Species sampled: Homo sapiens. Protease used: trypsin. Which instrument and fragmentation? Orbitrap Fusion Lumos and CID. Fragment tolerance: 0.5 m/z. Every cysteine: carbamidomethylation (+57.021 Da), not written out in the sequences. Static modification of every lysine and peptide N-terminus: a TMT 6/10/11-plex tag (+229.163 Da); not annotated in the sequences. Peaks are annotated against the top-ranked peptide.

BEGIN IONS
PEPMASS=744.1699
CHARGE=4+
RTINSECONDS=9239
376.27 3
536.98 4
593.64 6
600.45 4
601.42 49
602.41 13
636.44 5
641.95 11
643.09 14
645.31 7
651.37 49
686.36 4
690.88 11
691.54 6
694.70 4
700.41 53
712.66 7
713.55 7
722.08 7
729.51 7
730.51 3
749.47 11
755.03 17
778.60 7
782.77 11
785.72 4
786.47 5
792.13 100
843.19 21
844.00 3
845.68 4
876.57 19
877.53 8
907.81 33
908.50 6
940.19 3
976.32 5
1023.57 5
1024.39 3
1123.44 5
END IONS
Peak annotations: 792.13 b16 3+; 700.41 b14 3+; 651.37 b13 3+; 601.42 y3; 907.81 b12 2+; 843.19 b11 2+; 876.57 y5; 643.09 b7 2+; 602.41 y3 13C; 749.47 b15 3+; 877.53 y5 13C; 778.60 b10 2+; 722.08 b9 2+; 729.51 y4; 593.64 b6 2+; 1023.57 y6; 976.32 b13 2+; 1123.44 b15 2+; 536.98 b5 2+; 845.68 y12 2+; 1024.39 y6 13C; 376.27 y1; 730.51 y4 13C
Matches:
1. KELNELVSAIEEHFFQPQK	high
Modified residues: only the fixed ones
Calculated monoisotopic mass: 2972.6580 Da
Backbone bonds with an ion: 12 of 18
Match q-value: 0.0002
Protein match: Phosphopentomutase (PGM2, Q96G03)
Protein positions: 586-604
Organism: Homo sapiens
Neutral mass: 2972.650 Da